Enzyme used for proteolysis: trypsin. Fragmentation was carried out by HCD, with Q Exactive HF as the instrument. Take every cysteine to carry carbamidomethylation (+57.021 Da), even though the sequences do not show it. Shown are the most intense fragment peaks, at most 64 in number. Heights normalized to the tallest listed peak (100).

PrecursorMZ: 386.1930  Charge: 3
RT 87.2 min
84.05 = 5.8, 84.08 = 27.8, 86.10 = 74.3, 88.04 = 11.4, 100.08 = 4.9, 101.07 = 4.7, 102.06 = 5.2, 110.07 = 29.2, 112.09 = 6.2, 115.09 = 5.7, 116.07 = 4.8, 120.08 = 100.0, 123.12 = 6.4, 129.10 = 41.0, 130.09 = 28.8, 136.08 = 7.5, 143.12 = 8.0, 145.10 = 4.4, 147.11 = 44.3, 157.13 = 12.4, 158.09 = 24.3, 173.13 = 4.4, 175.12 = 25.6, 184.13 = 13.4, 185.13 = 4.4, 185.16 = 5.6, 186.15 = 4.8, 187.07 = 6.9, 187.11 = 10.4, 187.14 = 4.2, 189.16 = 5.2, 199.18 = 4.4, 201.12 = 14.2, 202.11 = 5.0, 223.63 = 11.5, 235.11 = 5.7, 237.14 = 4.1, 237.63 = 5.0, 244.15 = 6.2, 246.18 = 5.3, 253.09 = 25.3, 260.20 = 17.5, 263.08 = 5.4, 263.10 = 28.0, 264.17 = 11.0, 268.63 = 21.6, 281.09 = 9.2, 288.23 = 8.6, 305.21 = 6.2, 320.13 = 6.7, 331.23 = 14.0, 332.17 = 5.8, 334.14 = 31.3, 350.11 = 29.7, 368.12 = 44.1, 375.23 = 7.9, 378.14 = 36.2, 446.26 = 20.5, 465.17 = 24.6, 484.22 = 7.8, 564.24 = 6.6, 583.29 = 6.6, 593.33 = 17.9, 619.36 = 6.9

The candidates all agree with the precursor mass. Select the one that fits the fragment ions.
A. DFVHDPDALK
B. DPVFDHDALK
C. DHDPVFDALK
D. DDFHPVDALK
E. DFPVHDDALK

C fits best.

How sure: very strong, 99%
Annotation:
mz,ion
84.08,K-NH3 immonium
86.10,L/I immonium
88.04,a1
110.07,H immonium
120.08,F immonium
129.10,y1-H2O
130.09,y1-NH3
147.11,y1
157.13,internal-AL-CO
185.13,internal-AL
187.07,internal-DA
235.11,internal-FD-CO
253.09,b2
260.20,y2
263.10,internal-FD
331.23,y3
334.14,internal-FDA
350.11,b3-H2O
368.12,b3
446.26,y4
465.17,b4
564.24,b5
593.33,y5